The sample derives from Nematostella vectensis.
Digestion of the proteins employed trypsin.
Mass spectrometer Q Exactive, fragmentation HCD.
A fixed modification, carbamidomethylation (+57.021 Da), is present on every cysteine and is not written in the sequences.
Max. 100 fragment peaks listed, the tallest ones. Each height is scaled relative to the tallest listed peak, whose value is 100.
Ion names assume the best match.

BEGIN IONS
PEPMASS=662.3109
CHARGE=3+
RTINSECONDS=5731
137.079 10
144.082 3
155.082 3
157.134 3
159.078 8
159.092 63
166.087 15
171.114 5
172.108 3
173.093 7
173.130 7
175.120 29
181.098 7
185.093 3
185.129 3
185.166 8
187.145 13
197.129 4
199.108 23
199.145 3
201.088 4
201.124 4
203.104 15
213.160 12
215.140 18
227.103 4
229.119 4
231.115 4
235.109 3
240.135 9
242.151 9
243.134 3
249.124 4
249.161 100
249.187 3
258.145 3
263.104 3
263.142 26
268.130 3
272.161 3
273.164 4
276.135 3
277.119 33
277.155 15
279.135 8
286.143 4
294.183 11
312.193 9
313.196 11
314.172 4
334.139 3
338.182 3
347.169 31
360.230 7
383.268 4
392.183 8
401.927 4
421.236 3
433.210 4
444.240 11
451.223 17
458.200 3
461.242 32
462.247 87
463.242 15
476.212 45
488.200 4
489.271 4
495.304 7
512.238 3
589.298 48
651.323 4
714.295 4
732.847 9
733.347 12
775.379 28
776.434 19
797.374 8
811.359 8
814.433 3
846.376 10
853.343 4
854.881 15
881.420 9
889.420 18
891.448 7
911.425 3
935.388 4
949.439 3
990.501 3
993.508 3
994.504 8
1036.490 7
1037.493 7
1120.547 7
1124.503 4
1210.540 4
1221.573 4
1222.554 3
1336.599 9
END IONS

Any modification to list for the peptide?
No, none to report.

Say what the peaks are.
175.120 [y1], 347.169 [y3], 476.212 [y4], 589.298 [y5], 775.379 [y6], 889.420 [y7], 1036.490 [y8], 1221.573 [y10], 1336.599 [y11], 732.847 [y12 2+], 797.374 [y13 2+], 854.881 [y14 2+], 911.425 [y15 2+], 277.155 [b2], 392.183 [b3], 949.439 [b8], 1210.540 [b10], 458.200 [y4-H2O], 286.143 [y5-H2O 2+], 846.376 [y14-NH3 2+], 811.359 [b13-NH3 2+], 249.161 [a2], 201.124 [int ID-CO], 215.140 [int LE-CO], 229.119 [int ID], 240.135 [int EK-H2O], 243.134 [int LE], 258.145 [int EK], 276.135 [int QF], 488.200 [int DEKD], 159.092 [W immonium], 733.347 [y12 2+ isotope], 1037.493 [y8 isotope]

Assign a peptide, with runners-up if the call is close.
{"YIDEKDGQFNWLEGDR": "99%"}

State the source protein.
FERM domain-containing protein (NEMVEDRAFT_v1g176215, A7T1E3), residues 53 to 68.

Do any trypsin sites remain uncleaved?
1, located after K5.

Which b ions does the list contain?
b2, b3, b8 and b10.